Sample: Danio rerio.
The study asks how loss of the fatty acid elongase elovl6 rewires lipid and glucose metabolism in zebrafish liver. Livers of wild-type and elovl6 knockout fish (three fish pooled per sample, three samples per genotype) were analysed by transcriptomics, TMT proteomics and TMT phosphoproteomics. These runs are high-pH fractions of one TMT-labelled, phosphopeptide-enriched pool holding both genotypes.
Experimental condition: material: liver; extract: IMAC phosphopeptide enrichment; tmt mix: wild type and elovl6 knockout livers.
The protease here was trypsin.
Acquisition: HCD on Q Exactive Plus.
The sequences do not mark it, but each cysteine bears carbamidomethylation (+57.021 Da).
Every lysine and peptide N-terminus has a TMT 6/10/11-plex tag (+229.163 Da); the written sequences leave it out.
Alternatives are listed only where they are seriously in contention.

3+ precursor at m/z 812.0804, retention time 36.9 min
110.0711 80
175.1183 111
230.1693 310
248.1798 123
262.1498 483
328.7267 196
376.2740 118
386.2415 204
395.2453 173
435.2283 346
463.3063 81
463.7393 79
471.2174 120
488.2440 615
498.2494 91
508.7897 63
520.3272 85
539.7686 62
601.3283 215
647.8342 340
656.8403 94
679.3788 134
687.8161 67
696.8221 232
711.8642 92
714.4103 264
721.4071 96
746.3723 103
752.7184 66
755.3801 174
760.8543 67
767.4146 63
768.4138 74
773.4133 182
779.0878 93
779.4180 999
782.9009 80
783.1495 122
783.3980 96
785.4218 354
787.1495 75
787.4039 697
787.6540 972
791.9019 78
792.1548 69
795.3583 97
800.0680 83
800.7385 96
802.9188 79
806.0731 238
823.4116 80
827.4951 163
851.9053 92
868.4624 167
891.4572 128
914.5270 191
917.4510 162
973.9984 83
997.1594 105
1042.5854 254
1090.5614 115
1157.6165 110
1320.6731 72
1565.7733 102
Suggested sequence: KS[+79.9663]DGSTYDQSLLIPESR
ID confidence: firm
Mods: phosphorylation on S2; Molecular formula: C96[13C]8H171N24[15N]2O38P; Error: -0.0 ppm; Share of listed intensity explained: 60%; Backbone bonds with an ion: 12 of 16; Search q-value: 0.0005; From protein: Rho guanine nucleotide exchange factor 16 isoform X1 (arhgef16, A0A8M2BEQ4); Residues: 5-21; Taxon: Danio rerio; Neutral mass: 2433.219 Da; Stretches of unproven order: K1-D3, S5-T6, P14-E15
Fragment assignments: 779.4180 p-H3PO4+++, 488.2440 y4, 262.1498 y2, 435.2283 b3++, 647.8342 b8-H3PO4++, 230.1693 cleaved tag, 714.4103 y6, 1042.5854 y9, 806.0731 p-H2O+++, 696.8221 b8++, 601.3283 y5, 386.2415 b3-H3PO4++, 328.7267 b2-H3PO4++, 914.5270 y8, 755.3801 b10-H3PO4++, 868.4624 b12-H3PO4++, 827.4951 y7, 917.4510 b12++, 471.2174 y4-NH3, 175.1183 y1, 1157.6165 y10, 746.3723 y13-NH3++, 1565.7733 y14, 795.3583 b10-H2O++, 783.3980 y14++, 711.8642 b9-H3PO4++, 851.9053 b11-H2O++, 498.2494 b5-H2O++, 973.9984 b13++, 463.7393 b4++, 1320.6731 y11, 760.8543 b9++, 687.8161 b8-H2O++, 508.7897 b6-H3PO4++